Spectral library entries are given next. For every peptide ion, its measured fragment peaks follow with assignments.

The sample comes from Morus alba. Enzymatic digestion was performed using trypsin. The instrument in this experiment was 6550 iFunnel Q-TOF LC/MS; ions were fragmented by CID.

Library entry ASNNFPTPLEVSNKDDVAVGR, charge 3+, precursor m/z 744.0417
- 70.065 / 9 [immonium P]
- 72.081 / 19 [immonium V]
- 75.044 / 5
- 83.060 / 7
- 87.054 / 25 [immonium N]
- 92.018 / 8
- 131.079 / 7
- 159.075 / 14 [b2]
- 183.150 / 8
- 199.105 / 5 [internal PT]
- 212.067 / 6
- 229.089 / 13
- 229.121 / 5
- 262.150 / 5
- 273.119 / 8 [b3]
- 275.172 / 8
- 288.131 / 6
- 342.137 / 7
- 369.155 / 5 [b4-H2O]
- 370.135 / 7 [b4-NH3]
- 387.157 / 18 [b4]
- 399.188 / 6
- 402.242 / 5 [y4]
- 409.236 / 5
- 435.194 / 5
- 456.186 / 5
- 472.182 / 10
- 482.161 / 5
- 489.204 / 13
- 500.176 / 12
- 501.316 / 5 [y5]
- 506.234 / 15 [a5]
- 517.208 / 6 [b5-NH3]
- 522.247 / 4
- 534.230 / 31 [b5]
- 535.226 / 7
- 536.226 / 10
- 560.305 / 8
- 605.722 / 5
- 616.332 / 7 [y6]
- 665.834 / 5
- 679.732 / 6
- 680.015 / 5
- 685.396 / 8
- 691.345 / 6 [y19+++]
- 713.693 / 7
- 714.338 / 6 [y7-NH3]
- 724.352 / 9
- 731.358 / 7 [y7]
- 738.038 / 22 [p-H2O+++]
- 738.699 / 12
- 749.899 / 10 [y14++]
- 750.383 / 5 [b14++]
- 800.416 / 8 [y15++]
- 840.430 / 5 [y16-NH3++]
- 840.936 / 6 [y16-NH3++ isotope]
- 848.945 / 100 [y16++]
- 922.478 / 10 [y17++]
- 922.988 / 15
- 979.501 / 9 [y18++]
- 980.980 / 8
- 1042.509 / 6 [y10-H2O]
- 1086.517 / 6
- 1159.599 / 5 [y11]
ID confidence: 99%